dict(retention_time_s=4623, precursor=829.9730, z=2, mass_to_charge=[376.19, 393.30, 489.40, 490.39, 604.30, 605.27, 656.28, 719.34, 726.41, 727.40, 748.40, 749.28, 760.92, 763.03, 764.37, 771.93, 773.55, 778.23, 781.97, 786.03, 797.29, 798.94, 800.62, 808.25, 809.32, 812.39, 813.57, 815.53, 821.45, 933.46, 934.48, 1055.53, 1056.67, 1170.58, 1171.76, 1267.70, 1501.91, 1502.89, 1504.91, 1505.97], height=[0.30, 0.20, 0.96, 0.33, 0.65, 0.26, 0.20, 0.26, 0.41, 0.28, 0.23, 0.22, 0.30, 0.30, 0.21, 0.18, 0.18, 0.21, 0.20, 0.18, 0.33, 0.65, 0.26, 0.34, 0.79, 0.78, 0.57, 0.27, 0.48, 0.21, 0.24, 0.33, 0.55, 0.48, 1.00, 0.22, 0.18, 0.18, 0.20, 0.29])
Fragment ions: 376.19 y1, 489.40 y2, 604.30 y3, 719.34 y4, 933.46 y6, 393.30 b1, 726.41 b3, 1055.53 b6, 1170.58 b7, 815.53 y5-NH3, 809.32 b4-H2O, 490.39 y2 13C, 605.27 y3 13C
Proposed peptide: [TMT6plex]-YYK[Acetyl]TIDDLK[TMT6plex], confident
Modified residues: a TMT 6/10/11-plex tag on the N-terminus, acetylation on K3 and a TMT 6/10/11-plex tag on K9
Calculated mass: 1657.9333 Da
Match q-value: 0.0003
Source protein: Keratin, type I cytoskeletal 10 (KRT10, P13645)
Position in protein: 199-207
Protein's organism: Homo sapiens
Measured neutral mass: 1657.931 Da
Order not shown by the fragments: Y2-K3, T4-I5

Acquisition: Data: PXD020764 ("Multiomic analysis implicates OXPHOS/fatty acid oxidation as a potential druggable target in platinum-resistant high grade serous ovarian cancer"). Organism: Homo sapiens. Sample details: material: cells; health: high grade serous ovarian cancer; extract: acetyl-lysine peptide enrichment (acetylome); multiplexed conditions: cell line pairs (platinum-sensitive and resistant), carboplatin 8 h, 24 h or vehicle, plus bridge channel. The protease used was trypsin. The instrument was Orbitrap Fusion, and the fragmentation method was CID. Fragment m/z values are accurate only to about 0.5.